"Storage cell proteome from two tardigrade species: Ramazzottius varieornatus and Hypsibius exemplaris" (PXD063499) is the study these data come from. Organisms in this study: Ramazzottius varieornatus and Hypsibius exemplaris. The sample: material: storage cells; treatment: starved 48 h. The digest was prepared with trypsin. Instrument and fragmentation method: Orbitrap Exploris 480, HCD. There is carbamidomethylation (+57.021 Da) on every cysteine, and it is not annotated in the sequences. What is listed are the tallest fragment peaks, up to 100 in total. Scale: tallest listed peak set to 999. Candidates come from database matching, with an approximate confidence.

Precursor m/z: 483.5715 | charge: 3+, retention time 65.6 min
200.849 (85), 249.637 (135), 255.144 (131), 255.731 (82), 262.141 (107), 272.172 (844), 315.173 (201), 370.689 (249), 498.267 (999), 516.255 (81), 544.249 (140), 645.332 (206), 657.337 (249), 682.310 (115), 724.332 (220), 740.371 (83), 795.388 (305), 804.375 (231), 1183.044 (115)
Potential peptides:
- GSVHYLM[+15.9949]FPEPR | fairly high
Mods: oxidation on M7 | Formula: C66H97N17O18S | Theoretical neutral mass: 1447.6918 Da | Precursor error: +0.6 ppm | Share of listed intensity explained: 68% | Bonds covered: 5 of 11 | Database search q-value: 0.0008 | Protein: Isoleucine--tRNA ligase, cytoplasmic (RvY_05568-1, A0A1D1UVF3) | Position in protein: 801-812 | Taxon: Ramazzottius varieornatus | Precursor neutral mass: 1447.693 Da
Identified fragments: 249.637 -> y4(2+), 255.144 -> y2-NH3, 272.172 -> y2, 498.267 -> y4, 516.255 -> a5, 544.249 -> b5, 645.332 -> y5, 657.337 -> b6, 740.371 -> b7-CH4SO, 804.375 -> b7